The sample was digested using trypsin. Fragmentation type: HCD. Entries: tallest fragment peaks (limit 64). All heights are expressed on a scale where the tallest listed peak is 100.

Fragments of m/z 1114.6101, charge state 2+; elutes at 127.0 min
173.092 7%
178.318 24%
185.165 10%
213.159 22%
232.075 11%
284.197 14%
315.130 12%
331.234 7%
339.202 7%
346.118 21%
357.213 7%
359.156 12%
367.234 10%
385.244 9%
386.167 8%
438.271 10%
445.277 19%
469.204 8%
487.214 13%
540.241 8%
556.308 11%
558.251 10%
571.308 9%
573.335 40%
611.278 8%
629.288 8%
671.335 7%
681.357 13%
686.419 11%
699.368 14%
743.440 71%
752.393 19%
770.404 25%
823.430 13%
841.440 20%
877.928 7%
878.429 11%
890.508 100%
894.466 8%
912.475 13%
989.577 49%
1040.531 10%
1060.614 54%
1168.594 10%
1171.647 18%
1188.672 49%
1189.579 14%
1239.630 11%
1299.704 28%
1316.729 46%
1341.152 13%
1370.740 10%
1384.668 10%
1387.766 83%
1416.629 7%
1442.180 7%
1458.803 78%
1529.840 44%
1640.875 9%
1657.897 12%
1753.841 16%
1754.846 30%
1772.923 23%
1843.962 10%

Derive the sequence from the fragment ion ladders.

Precursor neutral mass is 2227.206 Da (m/z 1114.6101, charge state 2+).

With water plus a proton (19.018) as the starting point, the y ladder from the C-terminus reads:
y? 331.234: +312.216 = perhaps R + R
y? 445.277: +114.043 = N
y? 573.335: +128.058 = Q
y? 686.419: +113.084 = L/I
y? 743.440: +57.021 = G
y? 890.508: +147.068 = F
y? 989.577: +99.069 = V
y? 1060.614: +71.037 = A
y? 1188.672: +128.058 = Q
y? 1316.729: +128.057 = Q
y? 1387.766: +71.037 = A
y? 1458.803: +71.037 = A
y? 1529.840: +71.037 = A
y? 1657.897: +128.057 = Q
y? 1772.923: +115.026 = D
y? 1843.962: +71.039 = A
Difference between MH+ and the last y ion: 384.25 = residues not identified by this step

b ladder, starting at 1.007 for a proton, read from the N-terminus:
b2 213.159: +212.152 = maybe L/I + V; order not shown
b3 284.197: +71.038 = A
b4 385.244: +101.047 = T
b? 571.308: +186.064 = maybe W, or A + D, or E + G; order not shown
b? 699.368: +128.060 = Q
b? 770.404: +71.036 = A
b? 841.440: +71.036 = A
b? 912.475: +71.035 = A
b? 1040.531: +128.056 = Q
b? 1168.594: +128.063 = Q
b? 1239.630: +71.036 = A

From these steps alone: {212.152}ATADQAAAQQAVFGLQN{312.216}. Read L as L or I.

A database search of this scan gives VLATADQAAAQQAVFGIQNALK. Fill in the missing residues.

212.152 = VL (calculated 212.152)
312.216 = ALK (calculated 312.216)
The whole peptide comes to 2227.196 Da, against 2227.206 measured.

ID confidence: 99%
Fragment assignments: internal AT (173.092), a2 (185.165), b2 (213.159), b3 (284.197), internal ADQ (315.130), y3 (331.234), internal LATA (357.213), internal ATAD (359.156), b4-H2O (367.234), b4 (385.244), internal ADQA (386.167), b5-H2O (438.271), y4 (445.277), y5-NH3 (556.308), b6 (571.308), y5 (573.335), b7-H2O (681.357), y6 (686.419), b7 (699.368), y7 (743.440), b8-H2O (752.393), b8 (770.404), b9-H2O (823.430), b9 (841.440), y8 (890.508), b10-H2O (894.466), b10 (912.475), y9 (989.577), b11 (1040.531), y10 (1060.614), b12 (1168.594), y11-NH3 (1171.647), y11 (1188.672), b13 (1239.630), y12-NH3 (1299.704), y12 (1316.729), y13-NH3 (1370.740), y13 (1387.766), y14 (1458.803), y15 (1529.840), y16-NH3 (1640.875), y16 (1657.897), y17 (1772.923), y18 (1843.962)